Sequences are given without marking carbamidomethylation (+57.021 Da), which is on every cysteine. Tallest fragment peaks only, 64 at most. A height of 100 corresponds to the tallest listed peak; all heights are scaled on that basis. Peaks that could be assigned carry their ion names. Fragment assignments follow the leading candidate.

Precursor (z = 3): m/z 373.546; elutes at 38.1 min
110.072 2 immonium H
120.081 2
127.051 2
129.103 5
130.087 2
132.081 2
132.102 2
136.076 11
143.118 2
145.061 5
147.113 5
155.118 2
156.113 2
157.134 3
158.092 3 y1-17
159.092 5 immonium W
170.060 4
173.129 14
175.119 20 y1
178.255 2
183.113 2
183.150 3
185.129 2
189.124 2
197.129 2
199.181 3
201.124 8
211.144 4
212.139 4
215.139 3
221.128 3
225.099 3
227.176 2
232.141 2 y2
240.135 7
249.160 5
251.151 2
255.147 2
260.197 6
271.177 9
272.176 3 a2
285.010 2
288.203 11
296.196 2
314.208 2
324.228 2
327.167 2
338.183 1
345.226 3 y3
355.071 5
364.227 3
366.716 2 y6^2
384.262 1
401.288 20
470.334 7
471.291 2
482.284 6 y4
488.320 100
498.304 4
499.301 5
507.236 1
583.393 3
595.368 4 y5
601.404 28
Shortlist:
- WLSHLHLGR (90%)
Modifications: none
Share of listed intensity explained: 13%

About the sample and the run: Species: Moorella thermoacetica ATCC 39073. Experimental condition: strain: ATCC 39073. Proteolytic enzyme: trypsin. Spectra were recorded on Orbitrap Fusion Lumos using HCD fragmentation.